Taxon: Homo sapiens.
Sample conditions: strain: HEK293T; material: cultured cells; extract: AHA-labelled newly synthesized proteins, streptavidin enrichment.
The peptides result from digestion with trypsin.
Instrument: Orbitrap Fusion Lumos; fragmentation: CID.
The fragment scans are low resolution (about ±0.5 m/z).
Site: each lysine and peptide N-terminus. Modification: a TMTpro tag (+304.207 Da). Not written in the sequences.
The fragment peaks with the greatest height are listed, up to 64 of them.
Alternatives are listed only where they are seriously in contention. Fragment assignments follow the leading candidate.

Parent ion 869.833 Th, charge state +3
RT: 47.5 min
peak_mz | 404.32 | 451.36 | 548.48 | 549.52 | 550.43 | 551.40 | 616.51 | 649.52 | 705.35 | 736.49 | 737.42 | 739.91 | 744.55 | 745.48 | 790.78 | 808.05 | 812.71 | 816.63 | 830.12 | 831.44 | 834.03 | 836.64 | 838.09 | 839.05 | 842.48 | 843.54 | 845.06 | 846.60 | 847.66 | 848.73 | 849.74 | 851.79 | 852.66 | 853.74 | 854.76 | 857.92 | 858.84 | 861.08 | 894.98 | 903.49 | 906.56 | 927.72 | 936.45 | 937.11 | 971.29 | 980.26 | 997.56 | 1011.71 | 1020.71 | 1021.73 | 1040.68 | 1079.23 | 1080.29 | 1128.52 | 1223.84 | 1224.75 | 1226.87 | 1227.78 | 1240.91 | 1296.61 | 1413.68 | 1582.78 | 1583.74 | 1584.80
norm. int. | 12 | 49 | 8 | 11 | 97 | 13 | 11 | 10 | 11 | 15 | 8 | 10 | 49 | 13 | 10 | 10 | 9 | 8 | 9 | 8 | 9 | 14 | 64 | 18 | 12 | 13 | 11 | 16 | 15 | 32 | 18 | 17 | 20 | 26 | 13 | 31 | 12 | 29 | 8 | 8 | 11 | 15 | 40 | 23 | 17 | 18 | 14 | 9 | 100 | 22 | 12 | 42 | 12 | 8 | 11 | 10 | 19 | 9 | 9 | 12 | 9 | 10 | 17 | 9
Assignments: 451.36 y(1); 550.43 y(2); 649.52 y(3); 736.49 y(4); 906.56 y(6); 404.32 b(1); 616.51 b(3); 744.55 b(4); 1040.68 b(7); 808.05 b(14)(2+); 851.79 b(15)(2+); 936.45 b(17)(2+); 980.26 b(18)(2+); 1079.23 b(20)(2+); 842.48 b(15)-H2O(2+); 927.72 b(17)-H2O(2+); 971.29 b(18)-H2O(2+); 1020.71 b(19)-H2O(2+); 551.40 y(2) isotope; 737.42 y(4) isotope; 745.48 b(4) isotope
Rank 1: VVLQPQAGSSQGASSGLSVVK - 0.99
PTMs: only the fixed ones | Formula: C101[13C]14H197N27[15N]4O36 | Explained intensity: 47% | Bond coverage: 10 of 20 | Taxon: Homo sapiens | Observed mass: 2606.477 Da | Residues whose order the peaks leave open: V2-L3, P5-A7, G8-S14, G16-L17